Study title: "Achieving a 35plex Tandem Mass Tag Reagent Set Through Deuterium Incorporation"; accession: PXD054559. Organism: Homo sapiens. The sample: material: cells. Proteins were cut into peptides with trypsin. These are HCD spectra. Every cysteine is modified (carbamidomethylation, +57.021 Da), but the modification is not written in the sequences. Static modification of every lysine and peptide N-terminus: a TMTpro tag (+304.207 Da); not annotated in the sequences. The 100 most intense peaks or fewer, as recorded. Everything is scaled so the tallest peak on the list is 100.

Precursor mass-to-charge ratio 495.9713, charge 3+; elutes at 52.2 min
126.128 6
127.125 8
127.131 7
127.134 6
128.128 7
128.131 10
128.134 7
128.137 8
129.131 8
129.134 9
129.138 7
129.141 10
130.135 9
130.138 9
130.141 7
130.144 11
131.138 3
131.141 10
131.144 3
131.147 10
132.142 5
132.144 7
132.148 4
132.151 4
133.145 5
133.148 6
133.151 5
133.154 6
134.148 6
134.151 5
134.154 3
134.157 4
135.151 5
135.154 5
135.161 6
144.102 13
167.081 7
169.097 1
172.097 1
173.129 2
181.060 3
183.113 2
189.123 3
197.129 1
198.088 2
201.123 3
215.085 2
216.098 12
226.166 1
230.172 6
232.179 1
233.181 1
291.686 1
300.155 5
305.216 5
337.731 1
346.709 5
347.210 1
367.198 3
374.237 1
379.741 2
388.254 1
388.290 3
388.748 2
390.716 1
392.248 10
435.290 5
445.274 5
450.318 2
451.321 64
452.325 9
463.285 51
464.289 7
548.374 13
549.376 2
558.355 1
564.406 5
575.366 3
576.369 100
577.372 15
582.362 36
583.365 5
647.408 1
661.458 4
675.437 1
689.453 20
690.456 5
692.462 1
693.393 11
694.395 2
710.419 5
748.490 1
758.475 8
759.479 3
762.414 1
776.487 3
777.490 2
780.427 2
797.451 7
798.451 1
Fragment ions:
- 451.321: y(1) +K
- 226.166: y(1)(2+)
- 582.362: y(2) +M
- 291.686: y(2)(2+)
- 710.419: y(3) +Q
- 797.451: y(4) +S
- 392.248: b(1) +S
- 463.285: b(2) +A
- 576.369: b(3) +L
- 689.453: b(4) +L
- 776.487: b(5) +S
- 693.393: y(3)-NH3
- 780.427: y(4)-NH3
- 390.716: y(4)-NH3(2+)
- 445.274: b(2)-H2O
- 558.355: b(3)-H2O
- 758.475: b(5)-H2O
- 435.290: a(2)
- 548.374: a(3)
- 661.458: a(4)
- 748.490: a(5)
- 173.129: internal LS-CO
- 183.113: internal LS-H2O
- 198.088: internal SQ-H2O
- 201.123: internal LS
- 216.098: internal SQ
- 305.216: intact tag
- 126.128: reporter ion
- 127.125: reporter ion
- 127.131: reporter ion
- 127.134: reporter ion
- 128.128: reporter ion
- 128.131: reporter ion
- 128.134: reporter ion
- 128.137: reporter ion
- 129.131: reporter ion
- 129.134: reporter ion
- 129.138: reporter ion
- 129.141: reporter ion
- 130.135: reporter ion
- 130.138: reporter ion
- 130.141: reporter ion
- 130.144: reporter ion
- 131.138: reporter ion
- 131.141: reporter ion
- 131.144: reporter ion
- 131.147: reporter ion
- 132.142: reporter ion
- 132.144: reporter ion
- 132.148: reporter ion
- 132.151: reporter ion
- 133.145: reporter ion
- 133.148: reporter ion
- 133.151: reporter ion
- 133.154: reporter ion
- 134.148: reporter ion
- 134.151: reporter ion
- 134.154: reporter ion
- 134.157: reporter ion
- 135.151: reporter ion
- 135.154: reporter ion
- 135.161: reporter ion
- 452.325: y(1) M+1
- 464.289: b(2) M+1
- 549.376: a(3) M+1
- 577.372: b(3) M+1
- 583.365: y(2) M+1
- 690.456: b(4) M+1
- 694.395: y(3)-NH3 M+1
- 759.479: b(5)-H2O M+1
- 777.490: b(5) M+1
- 798.451: y(4) M+1
Best candidate: SALLSQMK
Conf.: 99%
Other possibilities: nothing close
Molecular formula: C53[13C]14H118N12[15N]4O18S; Precursor error: +2.6 ppm; Matched intensity: 89%; Source protein: Pericentrin (PCNT, O95613); Location: 1430-1437; Organism: Homo sapiens; Measured neutral mass: 1484.892 Da